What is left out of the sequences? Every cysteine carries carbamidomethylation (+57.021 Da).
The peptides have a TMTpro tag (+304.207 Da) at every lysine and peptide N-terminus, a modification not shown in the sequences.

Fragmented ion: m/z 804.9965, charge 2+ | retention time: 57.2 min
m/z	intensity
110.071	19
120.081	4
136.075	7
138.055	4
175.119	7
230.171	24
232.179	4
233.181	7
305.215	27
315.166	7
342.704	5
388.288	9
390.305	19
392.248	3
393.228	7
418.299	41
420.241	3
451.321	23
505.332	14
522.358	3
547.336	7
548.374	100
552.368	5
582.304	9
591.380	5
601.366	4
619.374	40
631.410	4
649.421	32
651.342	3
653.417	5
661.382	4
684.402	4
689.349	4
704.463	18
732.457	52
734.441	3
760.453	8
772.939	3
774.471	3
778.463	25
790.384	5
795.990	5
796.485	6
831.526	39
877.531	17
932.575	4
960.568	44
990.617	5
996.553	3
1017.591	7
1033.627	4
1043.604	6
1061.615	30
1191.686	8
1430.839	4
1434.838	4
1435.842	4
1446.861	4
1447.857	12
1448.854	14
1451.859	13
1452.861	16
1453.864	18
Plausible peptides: {"LSNLVETPK": 0.99}
Chemical formula: C60[13C]14H127N13[15N]4O21; Calculated mass: 1607.9744 Da; Share of listed intensity explained: 69%; Protein: Histone lysine demethylase PHF8 (PHF8, Q9UPP1); Species: Homo sapiens; Precursor neutral mass: 1607.978 Da
Identified fragments: y1 = 451.321, y2 = 548.374, y3 = 649.421, y4 = 778.463, y5 = 877.531, y6 = 990.617, y8 = 1191.686, b1 = 418.299, b2 = 505.332, b3 = 619.374, b4 = 732.457, b5 = 831.526, b6 = 960.568, b7 = 1061.615, y3-H2O = 631.410, y4-H2O = 760.453, b3-H2O = 601.366, b7-H2O = 1043.604, a1 = 390.305, a3 = 591.380, a4 = 704.463, a6 = 932.575, a7 = 1033.627, prec-H2O^2 = 795.990, prec-NH3^2 = 796.485, internal SNL = 315.166, whole tag = 305.215

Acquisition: The sample was taken from Homo sapiens. Experimental condition: material: cells. The peptides result from digestion with trypsin. Precursors were fragmented using HCD.